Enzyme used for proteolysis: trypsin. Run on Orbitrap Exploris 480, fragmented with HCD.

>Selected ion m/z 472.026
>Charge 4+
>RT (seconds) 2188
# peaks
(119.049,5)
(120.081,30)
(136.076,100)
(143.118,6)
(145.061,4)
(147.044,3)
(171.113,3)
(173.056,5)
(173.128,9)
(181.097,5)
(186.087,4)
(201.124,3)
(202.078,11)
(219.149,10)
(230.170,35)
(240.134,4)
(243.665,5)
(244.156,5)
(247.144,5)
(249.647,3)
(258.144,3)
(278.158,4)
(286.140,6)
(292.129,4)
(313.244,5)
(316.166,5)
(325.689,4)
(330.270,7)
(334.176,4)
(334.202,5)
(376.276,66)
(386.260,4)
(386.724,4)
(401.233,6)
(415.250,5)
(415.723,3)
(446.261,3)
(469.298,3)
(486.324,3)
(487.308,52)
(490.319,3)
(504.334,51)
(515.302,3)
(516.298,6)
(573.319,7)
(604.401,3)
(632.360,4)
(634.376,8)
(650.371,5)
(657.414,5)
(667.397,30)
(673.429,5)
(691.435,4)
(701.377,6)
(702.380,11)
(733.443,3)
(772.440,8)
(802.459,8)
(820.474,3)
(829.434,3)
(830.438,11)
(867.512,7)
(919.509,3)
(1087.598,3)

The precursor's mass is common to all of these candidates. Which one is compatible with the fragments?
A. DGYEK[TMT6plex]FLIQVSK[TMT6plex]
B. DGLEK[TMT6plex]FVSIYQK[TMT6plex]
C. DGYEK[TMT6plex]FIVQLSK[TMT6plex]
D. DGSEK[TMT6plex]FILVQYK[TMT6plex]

Choice B, DGLEK[TMT6plex]FVSIYQK[TMT6plex]. How many b and y ions match? 2 for A, 10 for B, 2 for C and 4 for D.

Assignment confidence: confident, 99%
Assigned peaks: 376.28 = y1+ | 504.33 = y2+ | 667.40 = y3+ | 334.20 = y3++ | 867.51 = y5+ | 173.06 = b2+ | 286.14 = b3+ | 772.44 = b5+ | 386.72 = b5++ | 919.51 = b6+ | 486.32 = y2-H2O+ | 487.31 = y2-NH3+ | 244.16 = y2-NH3++ | 650.37 = y3-NH3+ | 325.69 = y3-NH3++ | 1087.60 = b8-H2O+ | 145.06 = a2+ | 258.14 = a3+ | 143.12 = int(GL-CO) | 171.11 = int(GL) | 173.13 = int(SI-CO) | 201.12 = int(SI) | 219.15 = int(FV-CO) | 247.14 = int(FV) | 292.13 = int(YQ) | 316.17 = int(FVS-H2O) | 334.18 = int(FVS) | 604.40 = int(K[TMT6plex]FV) | 634.38 = int(EK[TMT6plex]F) | 657.41 = int(GLEK[TMT6plex]) | 691.44 = int(K[TMT6plex]FVS) | 733.44 = int(EK[TMT6plex]FV) | 120.08 = imm. F | 136.08 = imm. Y | 230.17 = cleaved tag